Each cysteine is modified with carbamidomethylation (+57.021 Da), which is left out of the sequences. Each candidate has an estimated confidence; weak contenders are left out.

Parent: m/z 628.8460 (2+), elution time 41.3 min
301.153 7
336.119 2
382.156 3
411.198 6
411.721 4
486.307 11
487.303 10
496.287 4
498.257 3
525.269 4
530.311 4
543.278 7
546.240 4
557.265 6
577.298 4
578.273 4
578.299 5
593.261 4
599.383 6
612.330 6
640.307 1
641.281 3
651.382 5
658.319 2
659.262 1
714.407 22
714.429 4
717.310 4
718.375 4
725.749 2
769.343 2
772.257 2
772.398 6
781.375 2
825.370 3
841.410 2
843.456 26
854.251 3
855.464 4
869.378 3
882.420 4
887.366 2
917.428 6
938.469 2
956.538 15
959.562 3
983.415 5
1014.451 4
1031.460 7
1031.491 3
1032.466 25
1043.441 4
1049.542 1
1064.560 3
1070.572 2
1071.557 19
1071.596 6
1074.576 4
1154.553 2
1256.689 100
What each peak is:
301.153 b3
486.307 y4
525.269 b5-H2O
543.278 b5
599.383 y5
641.281 b6-NH3
714.407 y6
843.456 y7
956.538 y8
1064.560 b10-H2O
1071.557 y9
1256.689 p
Ranked matches:
1. GKDLEN[+0.9840]LPITR (high, 99%)
Modified residues: deamidation on N6
Monoisotopic mass: 1255.6772 Da
Error: +0.2 ppm
Share of listed intensity explained: 53%
Protein: TonB-linked outer membrane protein, SusC/RagA family (SAMN05444388_101374, A0A1M5GE35)
Residues: 127-137
Observed mass: 1255.677 Da
Residues the ladder does not order: G1-K2, P8-R11

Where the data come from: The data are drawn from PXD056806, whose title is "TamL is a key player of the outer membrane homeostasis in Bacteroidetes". Source organism: Flavobacterium johnsoniae. Recorded for this sample: medium: CYE medium. The digesting enzyme was trypsin. The experiment used timsTOF Pro as its mass spectrometer.